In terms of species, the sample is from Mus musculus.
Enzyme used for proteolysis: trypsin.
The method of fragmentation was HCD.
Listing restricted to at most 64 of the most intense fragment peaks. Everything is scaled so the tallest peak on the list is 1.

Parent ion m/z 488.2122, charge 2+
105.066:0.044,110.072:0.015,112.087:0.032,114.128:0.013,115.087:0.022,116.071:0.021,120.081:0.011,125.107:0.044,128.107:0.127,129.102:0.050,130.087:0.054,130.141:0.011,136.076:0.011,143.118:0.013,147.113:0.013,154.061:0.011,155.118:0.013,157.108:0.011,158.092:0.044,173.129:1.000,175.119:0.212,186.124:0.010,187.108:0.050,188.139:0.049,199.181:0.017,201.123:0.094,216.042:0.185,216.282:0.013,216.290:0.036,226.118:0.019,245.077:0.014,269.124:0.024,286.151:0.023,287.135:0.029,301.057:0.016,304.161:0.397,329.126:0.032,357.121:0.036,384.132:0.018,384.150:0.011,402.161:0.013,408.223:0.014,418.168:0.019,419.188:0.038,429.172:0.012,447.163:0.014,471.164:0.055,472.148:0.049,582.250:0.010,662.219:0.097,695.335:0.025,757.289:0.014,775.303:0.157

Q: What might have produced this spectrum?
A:
1. SILY[+79.9663]DER	0.99

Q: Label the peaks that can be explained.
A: a2 (173.129); y2 (304.161); y1 (175.119); imm(Y(ph)) (216.042); y5 (775.303); y4 (662.219); b2 (201.123); LY[+79.9663]D internal (472.148); y1-17 (158.092); y3 (419.188); LY[+79.9663] internal (357.121); LY[+79.9663]-28 internal (329.126); imm(R-17) (112.087); y2-17 (287.135); y2-18 (286.151); y5-18 (757.289); DE internal (245.077); y3-17 (402.161); imm(Y) (136.076); y1-18 (157.108)

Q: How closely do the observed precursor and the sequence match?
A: m/z (calc) = 488.2128; error = -1.2 ppm.

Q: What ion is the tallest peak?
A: For m/z 173.129, the assignment is a2: the first 2 residues (SI), charge 1+, minus CO.

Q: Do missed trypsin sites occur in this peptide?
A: Zero missed sites.

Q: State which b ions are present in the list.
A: b2.